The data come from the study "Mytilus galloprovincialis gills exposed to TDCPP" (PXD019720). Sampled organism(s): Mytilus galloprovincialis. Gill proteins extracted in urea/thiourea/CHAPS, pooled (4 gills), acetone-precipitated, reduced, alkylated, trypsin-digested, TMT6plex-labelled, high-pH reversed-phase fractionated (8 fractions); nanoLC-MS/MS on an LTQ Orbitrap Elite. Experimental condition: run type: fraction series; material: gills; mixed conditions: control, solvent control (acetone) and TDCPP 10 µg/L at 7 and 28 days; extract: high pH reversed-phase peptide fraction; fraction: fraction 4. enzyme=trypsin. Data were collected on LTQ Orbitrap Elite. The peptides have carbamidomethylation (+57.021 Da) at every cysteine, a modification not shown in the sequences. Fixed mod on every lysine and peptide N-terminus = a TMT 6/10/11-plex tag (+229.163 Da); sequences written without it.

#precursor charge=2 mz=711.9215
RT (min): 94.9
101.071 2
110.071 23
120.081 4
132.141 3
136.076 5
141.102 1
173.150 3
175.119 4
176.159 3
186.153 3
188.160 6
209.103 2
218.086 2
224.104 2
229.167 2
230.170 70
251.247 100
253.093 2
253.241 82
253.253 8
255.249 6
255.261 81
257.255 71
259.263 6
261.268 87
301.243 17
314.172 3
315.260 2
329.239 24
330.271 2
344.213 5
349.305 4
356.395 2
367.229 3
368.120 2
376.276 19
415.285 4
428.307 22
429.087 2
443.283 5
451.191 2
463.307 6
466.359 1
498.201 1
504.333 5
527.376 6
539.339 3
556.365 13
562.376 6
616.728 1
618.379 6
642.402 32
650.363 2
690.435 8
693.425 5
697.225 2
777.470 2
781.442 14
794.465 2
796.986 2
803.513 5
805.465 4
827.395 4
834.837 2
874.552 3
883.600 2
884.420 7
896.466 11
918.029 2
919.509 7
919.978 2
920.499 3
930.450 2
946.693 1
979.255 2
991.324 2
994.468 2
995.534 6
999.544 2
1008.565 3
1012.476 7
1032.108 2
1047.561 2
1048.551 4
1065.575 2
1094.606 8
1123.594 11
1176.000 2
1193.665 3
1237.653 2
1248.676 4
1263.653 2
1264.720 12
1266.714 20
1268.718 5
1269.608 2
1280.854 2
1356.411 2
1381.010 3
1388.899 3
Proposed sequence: VVVDYNQK
Match confidence: 99%
Lower-ranked matches: none found
Mods: only the fixed ones; Theoretical neutral mass: 1421.8284 Da; Precursor mass error: +0.0 ppm; Share of listed intensity explained: 27%; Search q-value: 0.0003; Source protein: MORN repeat-containing protein 5 (MGAL_10B077355, A0A8B6CAQ2); Residues: 163-170; Neutral mass: 1421.828 Da; Residues whose order the peaks leave open: none
Peaks accounted for:
- 101.071: Imm-Q
- 136.076: Imm-Y
- 230.170: whole tag
- 301.243: a1
- 329.239: b1
- 376.276: y1
- 428.307: b2
- 504.333: y2
- 527.376: b3
- 618.379: y3
- 642.402: b4
- 777.470: a5
- 781.442: y4
- 805.465: b5
- 896.466: y5
- 919.509: b6
- 995.534: y6
- 1047.561: b7
- 1094.606: y7